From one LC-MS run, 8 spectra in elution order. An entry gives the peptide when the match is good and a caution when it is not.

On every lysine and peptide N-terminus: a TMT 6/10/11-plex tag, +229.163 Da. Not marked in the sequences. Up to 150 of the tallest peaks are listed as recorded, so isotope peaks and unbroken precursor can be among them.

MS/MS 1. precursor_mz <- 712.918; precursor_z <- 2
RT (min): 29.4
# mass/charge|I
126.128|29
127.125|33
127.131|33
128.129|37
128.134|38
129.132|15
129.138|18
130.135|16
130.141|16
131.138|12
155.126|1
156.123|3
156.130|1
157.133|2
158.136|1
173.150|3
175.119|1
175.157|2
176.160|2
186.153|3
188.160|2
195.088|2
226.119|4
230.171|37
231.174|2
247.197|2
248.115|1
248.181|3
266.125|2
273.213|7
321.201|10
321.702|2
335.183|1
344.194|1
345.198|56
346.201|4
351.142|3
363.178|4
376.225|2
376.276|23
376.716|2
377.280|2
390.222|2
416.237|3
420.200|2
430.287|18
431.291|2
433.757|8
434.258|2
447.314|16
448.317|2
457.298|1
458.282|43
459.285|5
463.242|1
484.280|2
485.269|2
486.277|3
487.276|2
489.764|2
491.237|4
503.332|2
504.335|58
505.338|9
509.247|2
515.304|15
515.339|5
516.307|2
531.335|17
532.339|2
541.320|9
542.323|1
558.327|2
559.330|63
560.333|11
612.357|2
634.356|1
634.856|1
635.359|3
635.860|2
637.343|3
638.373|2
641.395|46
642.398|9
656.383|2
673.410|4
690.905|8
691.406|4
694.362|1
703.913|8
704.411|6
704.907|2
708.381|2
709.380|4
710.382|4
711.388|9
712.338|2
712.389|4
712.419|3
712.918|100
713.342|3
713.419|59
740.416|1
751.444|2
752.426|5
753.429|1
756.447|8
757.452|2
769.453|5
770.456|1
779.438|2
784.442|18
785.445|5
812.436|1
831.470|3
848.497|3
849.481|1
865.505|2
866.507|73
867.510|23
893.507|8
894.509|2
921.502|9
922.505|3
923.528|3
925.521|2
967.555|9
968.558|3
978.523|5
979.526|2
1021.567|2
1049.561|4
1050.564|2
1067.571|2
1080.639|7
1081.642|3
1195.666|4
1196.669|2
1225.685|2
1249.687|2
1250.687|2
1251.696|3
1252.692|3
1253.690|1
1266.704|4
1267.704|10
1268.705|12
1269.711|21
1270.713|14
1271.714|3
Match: DLTPQHGAK, probability 99%
Peak assignments:
- prec^2, 712.92
- y6, 866.51
- b3, 559.33
- prec^2 13C, 713.42
- y3, 504.34
- b1, 345.20
- y4, 641.40
- b2, 458.28
- tag reporter, 128.13
- whole tag, 230.17
- tag reporter, 128.13
- tag reporter, 127.13
- tag reporter, 127.13
- tag reporter, 126.13
- y6 13C, 867.51
- y1, 376.28
- b5, 784.44
- a2, 430.29
- tag reporter, 129.14
- a3, 531.34
- tag reporter, 130.14
- tag reporter, 130.14
- y2, 447.31
- tag reporter, 129.13
- tag reporter, 131.14
- b3 13C, 560.33
- y4^2, 321.20
- y7, 967.56
- b6, 921.50
- y4 13C, 642.40
- b3-H2O, 541.32
- y3 13C, 505.34
- a5, 756.45
- y6^2, 433.76
- prec-H2O^2, 703.91
- a6, 893.51
- y8, 1080.64
- prec-H2O^2 13C, 704.41
- y5, 769.45
- b7, 978.52
- b2 13C, 459.29
- y5-NH3, 752.43
- b5 13C, 785.45
- int(PQ), 226.12
- int(PQH), 363.18
- int(PQHGA), 491.24
- b1 13C, 346.20
- b8, 1049.56
- b6 13C, 922.51
- y8 13C, 1081.64
- y7 13C, 968.56
- a6 13C, 894.51
- y6^2 13C, 434.26
- a3 13C, 532.34
- y1 13C, 377.28
- a2 13C, 431.29
- y5-NH3^2, 376.72
- whole tag 13C, 231.17
- y4^2 13C, 321.70
- y7^2, 484.28
- int(QH), 266.13
- b7 13C, 979.53
- y2 13C, 448.32
- prec-H2O^2 13C2, 704.91
- a5 13C, 757.45
- b4, 656.38
- b7^2, 489.76
- a8, 1021.57
- int(PQHG), 420.20
- b4-H2O, 638.37
- int(HG), 195.09
- b8 13C, 1050.56
- y5 13C, 770.46
- y6-NH3, 849.48
- y5-NH3 13C, 753.43
- b3-H2O 13C, 542.32

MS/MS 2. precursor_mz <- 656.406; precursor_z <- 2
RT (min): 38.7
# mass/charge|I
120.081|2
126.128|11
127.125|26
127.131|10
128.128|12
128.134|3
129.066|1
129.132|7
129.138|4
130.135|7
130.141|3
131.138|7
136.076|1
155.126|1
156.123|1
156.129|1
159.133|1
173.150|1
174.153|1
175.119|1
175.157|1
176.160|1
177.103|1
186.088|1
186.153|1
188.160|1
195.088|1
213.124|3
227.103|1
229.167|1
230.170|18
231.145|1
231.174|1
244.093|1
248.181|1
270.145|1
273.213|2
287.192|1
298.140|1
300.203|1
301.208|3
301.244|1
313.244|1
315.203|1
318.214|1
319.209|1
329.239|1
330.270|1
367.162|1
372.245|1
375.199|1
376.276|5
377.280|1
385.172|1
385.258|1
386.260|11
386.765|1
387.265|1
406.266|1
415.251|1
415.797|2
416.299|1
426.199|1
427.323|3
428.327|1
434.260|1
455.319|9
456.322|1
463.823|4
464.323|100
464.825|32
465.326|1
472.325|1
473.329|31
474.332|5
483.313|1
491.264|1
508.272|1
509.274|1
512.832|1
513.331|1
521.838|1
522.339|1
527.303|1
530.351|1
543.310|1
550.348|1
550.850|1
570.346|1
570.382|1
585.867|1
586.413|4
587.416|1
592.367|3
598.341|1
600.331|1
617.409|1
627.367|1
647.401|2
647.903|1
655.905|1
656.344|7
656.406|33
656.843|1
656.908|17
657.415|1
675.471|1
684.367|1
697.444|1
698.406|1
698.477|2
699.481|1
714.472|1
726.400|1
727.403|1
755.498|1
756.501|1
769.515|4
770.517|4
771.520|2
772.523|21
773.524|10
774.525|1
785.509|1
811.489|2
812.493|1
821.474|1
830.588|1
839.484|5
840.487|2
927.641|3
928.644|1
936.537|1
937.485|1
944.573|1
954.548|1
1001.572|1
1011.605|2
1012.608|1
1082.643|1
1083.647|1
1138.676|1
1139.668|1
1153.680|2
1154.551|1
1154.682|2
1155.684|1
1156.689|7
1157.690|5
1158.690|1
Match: APEAQLPK, probability 70%; or anything else, probability 30%
Peak assignments:
- prec^2, 656.41
- y2, 473.33
- tag reporter, 127.13
- whole tag, 230.17
- prec^2 13C, 656.91
- tag reporter, 128.13
- tag reporter, 126.13
- tag reporter, 127.13
- y2-H2O, 455.32
- tag reporter, 129.13
- tag reporter, 131.14
- tag reporter, 130.14
- b6, 839.48
- y2 13C, 474.33
- y1, 376.28
- y3, 586.41
- tag reporter, 129.14
- tag reporter, 128.13
- b1, 301.21
- tag reporter, 130.14
- a6, 811.49
- y7, 1011.61
- a1, 273.21
- b6 13C, 840.49
- prec-H2O^2, 647.40
- b5, 726.40
- y2-H2O 13C, 456.32
- whole tag 13C, 231.17
- y7 13C, 1012.61
- prec-H2O^2 13C, 647.90
- b3, 527.30
- b4, 598.34
- prec^2 13C2, 657.42
- y3 13C, 587.42
- y5, 785.51
- a6 13C, 812.49
- a5, 698.41
- a4, 570.35
- y1 13C, 377.28
- int(PEAQ), 426.20
- int(PEA), 298.14
- y4-NH3, 697.44
- b5 13C, 727.40
- b7, 936.54
- b6-H2O, 821.47
- y4, 714.47

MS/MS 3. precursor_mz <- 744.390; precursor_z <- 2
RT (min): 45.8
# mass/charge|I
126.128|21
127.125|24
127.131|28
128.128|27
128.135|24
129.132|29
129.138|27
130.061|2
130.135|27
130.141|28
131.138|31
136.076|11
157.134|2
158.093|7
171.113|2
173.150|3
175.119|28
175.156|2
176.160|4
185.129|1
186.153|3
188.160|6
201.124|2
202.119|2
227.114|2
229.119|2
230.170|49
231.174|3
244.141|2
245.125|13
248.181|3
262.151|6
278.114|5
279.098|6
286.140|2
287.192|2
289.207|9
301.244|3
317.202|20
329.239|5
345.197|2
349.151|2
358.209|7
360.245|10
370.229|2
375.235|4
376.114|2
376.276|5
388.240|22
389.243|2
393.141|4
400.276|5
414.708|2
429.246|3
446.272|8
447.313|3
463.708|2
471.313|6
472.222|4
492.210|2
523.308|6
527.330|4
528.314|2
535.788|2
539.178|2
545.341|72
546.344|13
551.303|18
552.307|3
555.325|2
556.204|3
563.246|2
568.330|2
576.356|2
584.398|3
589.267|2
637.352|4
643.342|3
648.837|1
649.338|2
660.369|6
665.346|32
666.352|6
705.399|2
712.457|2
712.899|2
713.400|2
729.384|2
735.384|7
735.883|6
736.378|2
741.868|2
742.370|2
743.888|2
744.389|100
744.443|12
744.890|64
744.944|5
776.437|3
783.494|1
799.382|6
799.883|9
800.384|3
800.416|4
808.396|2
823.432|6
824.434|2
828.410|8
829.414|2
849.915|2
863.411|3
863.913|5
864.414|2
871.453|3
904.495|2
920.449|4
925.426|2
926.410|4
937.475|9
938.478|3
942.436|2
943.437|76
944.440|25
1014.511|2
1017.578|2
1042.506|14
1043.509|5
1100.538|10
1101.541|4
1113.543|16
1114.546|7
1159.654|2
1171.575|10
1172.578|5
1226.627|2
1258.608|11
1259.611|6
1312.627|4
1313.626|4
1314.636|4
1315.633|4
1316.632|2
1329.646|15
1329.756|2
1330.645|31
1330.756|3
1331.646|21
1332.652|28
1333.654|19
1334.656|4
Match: SAYNYDVALSR, probability 99%
Peak assignments:
- prec^2, 744.39
- b6, 943.44
- y5, 545.34
- prec^2 13C, 744.89
- whole tag, 230.17
- b4, 665.35
- tag reporter, 131.14
- tag reporter, 129.13
- tag reporter, 127.13
- y1, 175.12
- tag reporter, 130.14
- tag reporter, 128.13
- tag reporter, 129.14
- tag reporter, 130.14
- b6 13C, 944.44
- tag reporter, 128.14
- tag reporter, 127.13
- b2, 388.24
- tag reporter, 126.13
- b1, 317.20
- b3, 551.30
- b8, 1113.54
- b7, 1042.51
- y5 13C, 546.34
- y2-NH3, 245.13
- imm Y, 136.08
- y10, 1171.58
- y9, 1100.54
- a2, 360.25
- a1, 289.21
- y8, 937.48
- y4, 446.27
- b5, 828.41
- y1-NH3, 158.09
- y3-NH3, 358.21
- b8 13C, 1114.55
- prec-H2O^2, 735.38
- a3, 523.31
- y2, 262.15
- prec-H2O^2 13C, 735.88
- y6, 660.37
- int(YD), 279.10
- b4 13C, 666.35
- y7, 823.43
- int(YN), 278.11
- b7 13C, 1043.51
- y10 13C, 1172.58
- int(NYD), 393.14
- y9 13C, 1101.54
- y3, 375.24
- y8-NH3, 920.45
- b6-NH3, 926.41
- y5-H2O, 527.33
- a5, 800.42
- a4, 637.35
- y8 13C, 938.48
- b3 13C, 552.31
- y6-NH3, 643.34
- y4-NH3, 429.25
- int(YNYD), 556.20
- whole tag 13C, 231.17
- a7, 1014.51
- b9, 1226.63
- prec-H2O^2 13C2, 736.38
- int(LS), 201.12
- int(VA), 171.11
- int(DVA), 286.14
- b6-H2O, 925.43
- y7 13C, 824.43
- b2-H2O, 370.23
- y5-NH3, 528.31
- b5 13C, 829.41
- int(AYN), 349.15
- int(AL-CO), 157.13
- y2-H2O, 244.14
- int(NYDV), 492.21
- b2 13C, 389.24
- int(AL), 185.13

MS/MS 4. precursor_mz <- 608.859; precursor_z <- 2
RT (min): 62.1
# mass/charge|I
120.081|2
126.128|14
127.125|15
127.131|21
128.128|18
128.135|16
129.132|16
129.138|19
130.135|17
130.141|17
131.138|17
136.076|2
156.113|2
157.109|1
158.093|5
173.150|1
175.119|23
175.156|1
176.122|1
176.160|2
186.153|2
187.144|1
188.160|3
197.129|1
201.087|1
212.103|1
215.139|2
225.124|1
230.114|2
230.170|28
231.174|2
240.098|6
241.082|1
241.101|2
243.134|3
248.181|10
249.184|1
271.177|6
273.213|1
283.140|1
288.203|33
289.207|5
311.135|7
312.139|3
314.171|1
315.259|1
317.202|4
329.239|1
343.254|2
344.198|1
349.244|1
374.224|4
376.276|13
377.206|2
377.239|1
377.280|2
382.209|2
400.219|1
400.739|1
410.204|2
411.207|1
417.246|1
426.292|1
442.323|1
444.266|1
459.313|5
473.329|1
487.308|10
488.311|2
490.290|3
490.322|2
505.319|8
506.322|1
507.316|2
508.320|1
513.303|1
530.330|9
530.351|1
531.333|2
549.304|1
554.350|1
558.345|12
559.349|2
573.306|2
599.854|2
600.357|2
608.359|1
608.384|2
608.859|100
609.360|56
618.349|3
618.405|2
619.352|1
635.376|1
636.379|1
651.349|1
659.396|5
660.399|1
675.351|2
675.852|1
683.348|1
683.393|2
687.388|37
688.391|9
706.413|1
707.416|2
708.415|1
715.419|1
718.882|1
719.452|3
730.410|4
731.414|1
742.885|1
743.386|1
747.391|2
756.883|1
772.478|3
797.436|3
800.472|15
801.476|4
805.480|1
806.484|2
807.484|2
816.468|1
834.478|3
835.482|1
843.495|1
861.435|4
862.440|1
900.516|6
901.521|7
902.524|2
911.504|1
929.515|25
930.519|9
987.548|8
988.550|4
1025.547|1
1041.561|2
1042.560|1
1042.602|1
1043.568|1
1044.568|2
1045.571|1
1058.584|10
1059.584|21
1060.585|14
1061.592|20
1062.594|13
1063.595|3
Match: SGLAELELR, probability 99%
Peak assignments:
- prec^2, 608.86
- prec^2 13C, 609.36
- b5, 687.39
- y2, 288.20
- whole tag, 230.17
- b7, 929.52
- y1, 175.12
- tag reporter, 127.13
- tag reporter, 129.14
- tag reporter, 128.13
- tag reporter, 131.14
- tag reporter, 130.14
- tag reporter, 130.14
- tag reporter, 129.13
- tag reporter, 128.14
- b6, 800.47
- tag reporter, 127.13
- tag reporter, 126.13
- b4, 558.35
- b3, 487.31
- b7 13C, 930.52
- b5 13C, 688.39
- y4, 530.33
- a7, 901.52
- y8, 900.52
- y2-NH3, 271.18
- y2 13C, 289.21
- y1-NH3, 158.09
- a5, 659.40
- a3, 459.31
- b1, 317.20
- b6 13C, 801.48
- b2, 374.22
- y6, 730.41
- a6, 772.48
- int(EL), 243.13
- prec-H2O^2, 599.85
- whole tag 13C, 231.17
- b4 13C, 559.35
- int(EL-CO), 215.14
- b3 13C, 488.31
- y4 13C, 531.33
- a7 13C, 902.52
- prec-H2O^2 13C, 600.36
- y7, 843.50
- a5 13C, 660.40
- int(AE), 201.09
- y3, 417.25
- y4-NH3, 513.30
- a4, 530.35
- b8, 1042.60
- y6 13C, 731.41
- b7-H2O, 911.50
- y3-NH3, 400.22
- y1 13C, 176.12
- int(EL-H2O), 225.12
- int(LAE), 314.17
- y1-H2O, 157.11

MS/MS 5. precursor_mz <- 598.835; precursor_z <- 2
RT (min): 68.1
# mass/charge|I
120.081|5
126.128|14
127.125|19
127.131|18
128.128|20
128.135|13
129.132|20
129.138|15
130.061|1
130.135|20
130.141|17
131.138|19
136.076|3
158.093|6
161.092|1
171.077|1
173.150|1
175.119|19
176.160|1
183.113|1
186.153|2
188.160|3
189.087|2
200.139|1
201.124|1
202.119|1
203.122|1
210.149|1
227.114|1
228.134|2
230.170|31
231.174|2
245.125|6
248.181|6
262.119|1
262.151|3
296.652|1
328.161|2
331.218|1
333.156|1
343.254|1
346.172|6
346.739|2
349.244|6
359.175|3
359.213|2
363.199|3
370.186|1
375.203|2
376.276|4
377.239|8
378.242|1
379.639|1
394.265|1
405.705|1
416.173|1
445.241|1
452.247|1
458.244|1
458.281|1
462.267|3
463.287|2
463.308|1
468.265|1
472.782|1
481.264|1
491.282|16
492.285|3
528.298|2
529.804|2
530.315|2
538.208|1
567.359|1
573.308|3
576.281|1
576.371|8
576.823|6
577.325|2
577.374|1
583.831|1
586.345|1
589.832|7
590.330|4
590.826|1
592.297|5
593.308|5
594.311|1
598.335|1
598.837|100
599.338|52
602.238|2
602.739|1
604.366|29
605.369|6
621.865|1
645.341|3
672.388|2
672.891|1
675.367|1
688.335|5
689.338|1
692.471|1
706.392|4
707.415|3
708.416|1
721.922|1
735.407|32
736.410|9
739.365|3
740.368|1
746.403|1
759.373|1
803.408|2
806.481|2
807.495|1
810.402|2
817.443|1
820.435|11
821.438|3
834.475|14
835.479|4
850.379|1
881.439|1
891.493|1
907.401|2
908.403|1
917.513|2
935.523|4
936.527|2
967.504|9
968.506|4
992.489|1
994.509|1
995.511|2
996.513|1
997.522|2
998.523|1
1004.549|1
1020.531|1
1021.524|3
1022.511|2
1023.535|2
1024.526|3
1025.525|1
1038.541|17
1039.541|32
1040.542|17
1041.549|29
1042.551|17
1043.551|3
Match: FNLMVTSR, probability 99%
Peak assignments:
- prec^2, 598.84
- prec^2 13C, 599.34
- b4, 735.41
- whole tag, 230.17
- b3, 604.37
- tag reporter, 128.13
- tag reporter, 130.14
- tag reporter, 129.13
- tag reporter, 127.13
- tag reporter, 131.14
- y1, 175.12
- tag reporter, 127.13
- tag reporter, 130.14
- b2, 491.28
- tag reporter, 129.14
- b5, 834.48
- tag reporter, 126.13
- tag reporter, 128.14
- y7, 820.44
- b4 13C, 736.41
- a3, 576.37
- b1, 377.24
- prec-H2O^2, 589.83
- y2-NH3, 245.13
- y1-NH3, 158.09
- a1, 349.24
- b3 13C, 605.37
- y3-NH3, 346.17
- imm F, 120.08
- y5, 593.31
- b5 13C, 835.48
- prec-H2O^2 13C, 590.33
- b6, 935.52
- y6, 706.39
- y7 13C, 821.44
- y2, 262.15
- y4, 462.27
- y3, 363.20
- a4, 707.42
- b2 13C, 492.29
- int(NLM), 359.18
- a5, 806.48
- y7-NH3, 803.41
- int(TS), 189.09
- a2, 463.29
- int(NL), 228.13
- b6-H2O, 917.51
- whole tag 13C, 231.17
- b6 13C, 936.53
- a3 13C, 577.37
- prec-H2O^2 13C2, 590.83
- int(VT), 201.12
- int(NL-CO), 200.14
- b5-NH3, 817.44
- y4-NH3, 445.24
- int(VT-H2O), 183.11
- b1 13C, 378.24
- y5 13C, 594.31
- int(NLMV), 458.24
- int(TS-CO), 161.09
- y5-NH3, 576.28
- b7-H2O, 1004.55
- int(TS-H2O), 171.08
- a4 13C, 708.42

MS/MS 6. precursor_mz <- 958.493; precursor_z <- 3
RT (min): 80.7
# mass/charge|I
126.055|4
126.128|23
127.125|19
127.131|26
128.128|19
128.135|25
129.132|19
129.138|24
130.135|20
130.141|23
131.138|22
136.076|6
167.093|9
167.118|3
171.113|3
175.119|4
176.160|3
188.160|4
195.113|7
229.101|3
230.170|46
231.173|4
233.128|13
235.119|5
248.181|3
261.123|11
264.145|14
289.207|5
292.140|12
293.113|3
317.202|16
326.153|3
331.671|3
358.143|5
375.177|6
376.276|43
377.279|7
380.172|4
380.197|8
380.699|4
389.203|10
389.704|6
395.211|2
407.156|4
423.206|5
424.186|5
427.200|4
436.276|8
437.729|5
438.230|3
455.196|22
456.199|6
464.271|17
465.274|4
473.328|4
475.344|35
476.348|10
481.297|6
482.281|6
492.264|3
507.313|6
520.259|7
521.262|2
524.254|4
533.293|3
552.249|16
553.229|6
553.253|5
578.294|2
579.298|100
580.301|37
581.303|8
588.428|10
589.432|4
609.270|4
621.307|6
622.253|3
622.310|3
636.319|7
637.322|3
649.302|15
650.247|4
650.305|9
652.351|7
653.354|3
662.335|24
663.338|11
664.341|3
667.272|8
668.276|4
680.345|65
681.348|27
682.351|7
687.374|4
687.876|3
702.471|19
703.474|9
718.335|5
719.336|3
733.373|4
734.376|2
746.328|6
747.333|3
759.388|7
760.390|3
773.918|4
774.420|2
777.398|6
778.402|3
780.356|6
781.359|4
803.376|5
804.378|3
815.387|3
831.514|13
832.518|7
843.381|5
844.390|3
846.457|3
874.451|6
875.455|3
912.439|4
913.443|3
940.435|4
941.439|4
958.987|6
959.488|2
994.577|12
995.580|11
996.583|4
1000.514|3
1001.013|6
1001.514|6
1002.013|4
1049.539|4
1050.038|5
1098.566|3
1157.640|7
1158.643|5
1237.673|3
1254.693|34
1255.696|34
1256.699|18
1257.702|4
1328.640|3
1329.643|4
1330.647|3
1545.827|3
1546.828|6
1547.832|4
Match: SFDTPPPPMEPGHPYYENIVK, probability 99%
Peak assignments:
- b3, 579.30
- b4, 680.35
- whole tag, 230.17
- y1, 376.28
- b3 13C, 580.30
- y2, 475.34
- y8 13C, 1255.70
- y8, 1254.69
- b4 13C, 681.35
- tag reporter, 127.13
- tag reporter, 128.14
- b4-H2O, 662.34
- tag reporter, 129.14
- tag reporter, 126.13
- tag reporter, 130.14
- int(PPME), 455.20
- tag reporter, 131.14
- tag reporter, 130.14
- tag reporter, 129.13
- tag reporter, 127.13
- tag reporter, 128.13
- y4, 702.47
- y8 13C2, 1256.70
- b2, 464.27
- int(PPPME), 552.25
- b1, 317.20
- int(PPPPME), 649.30
- y5, 831.51
- int(PY-CO), 233.13
- y6, 994.58
- int(PGH), 292.14
- int(PY), 261.12
- y6 13C, 995.58
- b4-H2O 13C, 663.34
- y2 13C, 476.35
- y3, 588.43
- int(PPPPME) 13C, 650.31
- y4 13C, 703.47
- int(PYYEN), 667.27
- b3 13C2, 581.30
- a2, 436.28
- b5-H2O, 759.39
- y1 13C, 377.28
- a4, 652.35
- y5 13C, 832.52
- b4 13C2, 682.35
- y7, 1157.64
- int(PP), 195.11
- int(PPPPM), 520.26
- int(PYYENI), 780.36
- y15^2 13C, 1001.01
- int(PPME) 13C, 456.20
- y15^2 13C2, 1001.51
- b5, 777.40
- imm Y, 136.08
- y11 13C, 1546.83
- int(PYYE), 553.23
- b6, 874.45
- a1, 289.21
- int(PPPME) 13C, 553.25
- int(PYY), 424.19
- int(PPPM), 423.21
- y7 13C, 1158.64
- int(PME), 358.14
- int(HP), 235.12
- int(YEN), 407.16
- int(PPMEPG), 609.27
- b2 13C, 465.27
- whole tag 13C, 231.17
- y3 13C, 589.43
- y15^2 13C3, 1002.01
- b10 13C, 1329.64
- y8 13C3, 1257.70
- int(PYYENI) 13C, 781.36
- y6 13C2, 996.58
- y11 13C2, 1547.83
- int(PYYEN) 13C, 668.28
- y9-H2O^2, 687.37
- y11, 1545.83
- b5 13C, 778.40
- y9-H2O^2 13C, 687.88
- int(PP-CO), 167.12
- b5-H2O 13C, 760.39
- int(YE), 293.11
- int(PPM), 326.15
- b10, 1328.64
- b6 13C, 875.46
- int(PM), 229.10
- a4 13C, 653.35
- b4-H2O 13C2, 664.34
- y8-NH3, 1237.67
- a6, 846.46
- y15^2, 1000.51
- b10 13C2, 1330.65
- int(PPPPM) 13C, 521.26

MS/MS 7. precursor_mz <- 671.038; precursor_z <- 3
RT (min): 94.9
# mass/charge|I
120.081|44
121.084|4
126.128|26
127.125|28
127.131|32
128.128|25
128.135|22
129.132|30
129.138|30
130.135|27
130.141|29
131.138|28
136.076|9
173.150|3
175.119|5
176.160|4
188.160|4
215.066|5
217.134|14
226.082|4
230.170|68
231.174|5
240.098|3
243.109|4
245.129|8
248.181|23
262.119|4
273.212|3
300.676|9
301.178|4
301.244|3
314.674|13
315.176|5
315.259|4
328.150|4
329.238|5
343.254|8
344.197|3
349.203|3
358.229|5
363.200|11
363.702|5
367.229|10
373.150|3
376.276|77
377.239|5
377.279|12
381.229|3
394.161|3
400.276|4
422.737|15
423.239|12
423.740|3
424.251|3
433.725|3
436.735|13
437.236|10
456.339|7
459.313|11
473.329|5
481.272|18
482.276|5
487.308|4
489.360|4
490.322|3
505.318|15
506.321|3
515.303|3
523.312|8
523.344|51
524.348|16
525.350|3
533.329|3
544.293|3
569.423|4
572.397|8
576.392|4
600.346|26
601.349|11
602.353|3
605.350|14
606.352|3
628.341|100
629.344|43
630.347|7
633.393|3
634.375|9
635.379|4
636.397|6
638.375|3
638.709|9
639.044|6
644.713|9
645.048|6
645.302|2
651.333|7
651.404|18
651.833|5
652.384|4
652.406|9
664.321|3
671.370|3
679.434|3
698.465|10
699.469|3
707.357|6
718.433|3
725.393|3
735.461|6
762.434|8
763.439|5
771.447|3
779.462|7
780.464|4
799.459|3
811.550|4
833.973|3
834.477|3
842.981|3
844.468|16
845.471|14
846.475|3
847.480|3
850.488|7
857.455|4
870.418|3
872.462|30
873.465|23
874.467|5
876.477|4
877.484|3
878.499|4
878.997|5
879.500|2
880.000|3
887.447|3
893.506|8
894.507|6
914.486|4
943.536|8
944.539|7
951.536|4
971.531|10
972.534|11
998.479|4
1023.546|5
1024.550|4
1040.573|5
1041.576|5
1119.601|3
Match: HGGFPFVFNQQFK, probability 99%
Peak assignments:
- b4, 628.34
- y1, 376.28
- whole tag, 230.17
- y2, 523.34
- imm F, 120.08
- b4 13C, 629.34
- tag reporter, 127.13
- tag reporter, 129.13
- b6, 872.46
- tag reporter, 129.14
- tag reporter, 130.14
- tag reporter, 127.13
- tag reporter, 131.14
- tag reporter, 130.14
- tag reporter, 126.13
- a4, 600.35
- tag reporter, 128.13
- b6 13C, 873.47
- tag reporter, 128.14
- b3, 481.27
- y3, 651.40
- y2 13C, 524.35
- a6, 844.47
- int(FP-CO), 217.13
- a6 13C, 845.47
- b4^2, 314.67
- b6^2, 436.74
- y1 13C, 377.28
- a4 13C, 601.35
- b7 13C, 972.53
- b5^2, 363.20
- b7, 971.53
- b1, 367.23
- b6^2 13C, 437.24
- y3-NH3, 634.38
- y3 13C, 652.41
- y4-NH3, 762.43
- a7, 943.54
- int(FP), 245.13
- y5, 893.51
- a7 13C, 944.54
- y4, 779.46
- b4 13C2, 630.35
- y5 13C, 894.51
- y6, 1040.57
- b6 13C2, 874.47
- b5^2 13C, 363.70
- b4^2 13C, 315.18
- whole tag 13C, 231.17
- y6-NH3, 1023.55
- y6 13C, 1041.58
- b3 13C, 482.28
- y4-NH3 13C, 763.44
- imm F 13C, 121.08
- y4 13C, 780.46
- y6-NH3 13C, 1024.55
- int(FN), 262.12
- int(NQ), 243.11
- y3-NH3 13C, 635.38
- y5-NH3, 876.48
- b2, 424.25
- b5, 725.39
- a6 13C2, 846.48
- a6 13C3, 847.48
- int(PFV), 344.20
- y3-H2O, 633.39
- y2 13C2, 525.35
- y5-NH3 13C, 877.48
- a4 13C2, 602.35

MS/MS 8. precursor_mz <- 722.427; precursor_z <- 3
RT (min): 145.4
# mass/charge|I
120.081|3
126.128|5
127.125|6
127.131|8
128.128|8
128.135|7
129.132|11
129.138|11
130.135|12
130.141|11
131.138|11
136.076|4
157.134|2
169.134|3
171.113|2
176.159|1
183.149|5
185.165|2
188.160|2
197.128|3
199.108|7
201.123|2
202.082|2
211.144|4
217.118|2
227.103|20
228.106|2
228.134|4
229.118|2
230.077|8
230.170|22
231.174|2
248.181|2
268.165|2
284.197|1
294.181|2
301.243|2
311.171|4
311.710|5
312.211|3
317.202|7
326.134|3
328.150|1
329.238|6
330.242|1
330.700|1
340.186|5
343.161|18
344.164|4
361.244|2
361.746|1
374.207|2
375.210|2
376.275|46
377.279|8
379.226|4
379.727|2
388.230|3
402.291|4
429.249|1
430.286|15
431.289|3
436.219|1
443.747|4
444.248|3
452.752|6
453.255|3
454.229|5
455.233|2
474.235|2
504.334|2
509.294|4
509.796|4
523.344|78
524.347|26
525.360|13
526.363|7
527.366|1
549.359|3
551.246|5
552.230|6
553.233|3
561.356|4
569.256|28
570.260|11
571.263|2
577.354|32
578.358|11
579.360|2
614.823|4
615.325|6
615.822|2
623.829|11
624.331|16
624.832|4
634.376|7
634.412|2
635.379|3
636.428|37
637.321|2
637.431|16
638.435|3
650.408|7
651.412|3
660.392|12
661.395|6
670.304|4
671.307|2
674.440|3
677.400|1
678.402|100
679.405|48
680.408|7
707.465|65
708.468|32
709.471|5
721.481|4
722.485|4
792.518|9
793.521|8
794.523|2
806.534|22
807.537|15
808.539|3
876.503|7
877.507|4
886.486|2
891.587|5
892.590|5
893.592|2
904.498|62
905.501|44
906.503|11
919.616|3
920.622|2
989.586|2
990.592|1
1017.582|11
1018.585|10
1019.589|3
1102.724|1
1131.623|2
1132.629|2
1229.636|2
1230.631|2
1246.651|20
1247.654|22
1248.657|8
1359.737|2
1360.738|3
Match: SIFTPELNDLVALFK, probability 99%
Peak assignments:
- b4, 678.40
- y2, 523.34
- y4, 707.47
- b6, 904.50
- b4 13C, 679.41
- y1, 376.28
- b6 13C, 905.50
- y3, 636.43
- y4 13C, 708.47
- b3, 577.35
- int(PELND), 569.26
- y2 13C, 524.35
- y5, 806.53
- b9 13C, 1247.65
- whole tag, 230.17
- b9, 1246.65
- int(PE), 227.10
- int(LND), 343.16
- y3 13C, 637.43
- y5 13C, 807.54
- b2, 430.29
- b4-H2O, 660.39
- tag reporter, 130.14
- int(PELND) 13C, 570.26
- b3 13C, 578.36
- tag reporter, 131.14
- b6 13C2, 906.50
- b7, 1017.58
- tag reporter, 129.14
- tag reporter, 130.14
- tag reporter, 129.13
- b7 13C, 1018.59
- int(ND), 230.08
- tag reporter, 127.13
- b9 13C2, 1248.66
- y1 13C, 377.28
- tag reporter, 128.13
- a4, 650.41
- b4 13C2, 680.41
- b1, 317.20
- a6, 876.50
- int(TP), 199.11
- tag reporter, 128.14
- tag reporter, 127.13
- b4-H2O 13C, 661.40
- y4 13C2, 709.47
- int(PELN), 454.23
- tag reporter, 126.13
- int(PEL), 340.19
- int(LN), 228.13
- a2, 402.29
- a6 13C, 877.51
- int(LND) 13C, 344.16
- a3, 549.36
- a4 13C, 651.41
- imm F, 120.08
- b2 13C, 431.29
- b7 13C2, 1019.59
- y6, 919.62
- b10 13C, 1360.74
- y5 13C2, 808.54
- y3 13C2, 638.44
- int(PE) 13C, 228.11
- b8, 1131.62
- int(DL-CO), 201.12
- b8 13C, 1132.63
- b9-NH3, 1229.64
- int(DL), 229.12
- int(VA), 171.11
- b9-NH3 13C, 1230.63
- int(PELND) 13C2, 571.26
- b10, 1359.74
- whole tag 13C, 231.17
- int(ND-CO), 202.08
- y6 13C, 920.62
- b3 13C2, 579.36
- a7, 989.59
- b6-H2O, 886.49
- int(PELN) 13C, 455.23
- a7 13C, 990.59
- int(LVA), 284.20
- int(TPE), 328.15

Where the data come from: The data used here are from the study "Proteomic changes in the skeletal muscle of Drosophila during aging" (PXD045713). The sample comes from Drosophila melanogaster. Sample conditions: run type: fraction series; strain: w1118; material: thorax (skeletal muscle), male; mixed conditions: age 1 week and 8 weeks; fraction: 15. The peptides come from proteins digested with trypsin. MS instrument: Orbitrap Fusion | fragmentation: HCD.